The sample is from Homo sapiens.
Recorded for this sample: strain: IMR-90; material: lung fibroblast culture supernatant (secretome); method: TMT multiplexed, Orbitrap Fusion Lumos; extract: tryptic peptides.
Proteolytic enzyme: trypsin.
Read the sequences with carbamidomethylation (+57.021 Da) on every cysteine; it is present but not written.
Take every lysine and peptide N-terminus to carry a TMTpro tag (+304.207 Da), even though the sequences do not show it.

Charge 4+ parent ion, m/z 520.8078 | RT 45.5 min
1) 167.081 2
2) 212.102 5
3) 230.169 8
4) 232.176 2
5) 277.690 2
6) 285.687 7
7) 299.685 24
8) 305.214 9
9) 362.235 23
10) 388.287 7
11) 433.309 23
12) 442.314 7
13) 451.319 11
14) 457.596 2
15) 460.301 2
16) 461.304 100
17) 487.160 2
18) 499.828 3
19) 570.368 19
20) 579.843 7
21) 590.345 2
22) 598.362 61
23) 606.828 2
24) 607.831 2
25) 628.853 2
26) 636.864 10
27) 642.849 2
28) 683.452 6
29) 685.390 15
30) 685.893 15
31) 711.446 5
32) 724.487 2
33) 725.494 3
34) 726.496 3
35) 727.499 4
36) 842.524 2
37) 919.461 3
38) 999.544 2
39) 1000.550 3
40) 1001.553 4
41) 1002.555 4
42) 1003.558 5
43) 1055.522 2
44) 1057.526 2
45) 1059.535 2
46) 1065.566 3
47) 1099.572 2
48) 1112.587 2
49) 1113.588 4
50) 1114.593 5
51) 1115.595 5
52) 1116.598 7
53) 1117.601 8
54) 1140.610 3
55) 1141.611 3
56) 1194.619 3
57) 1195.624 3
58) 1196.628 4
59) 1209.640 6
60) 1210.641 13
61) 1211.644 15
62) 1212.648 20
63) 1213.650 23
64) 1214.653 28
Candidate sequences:
1) GVHIPNCDKK - 99%
Modifications: only the fixed ones
Molecular formula: C73[13C]21H157N19[15N]6O24S
Precursor error: -2.9 ppm
Intensity explained: 59%
Cleavages seen: 9 of 9
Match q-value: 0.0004
Protein's organism: Homo sapiens
Interpreted peaks:
b2	461.304
b3	598.362
b3++	299.685
b1	362.235
a2	433.309
a3	570.368
y6++ M+1	685.893
y6++	685.390
y1	451.319
y5++	636.864
whole tag	305.214
y2++	442.314
y4++	579.843
a4	683.452
internal PN	212.102
b4	711.446
y3++	499.828
internal PNCDK	919.461
internal PNCD	487.160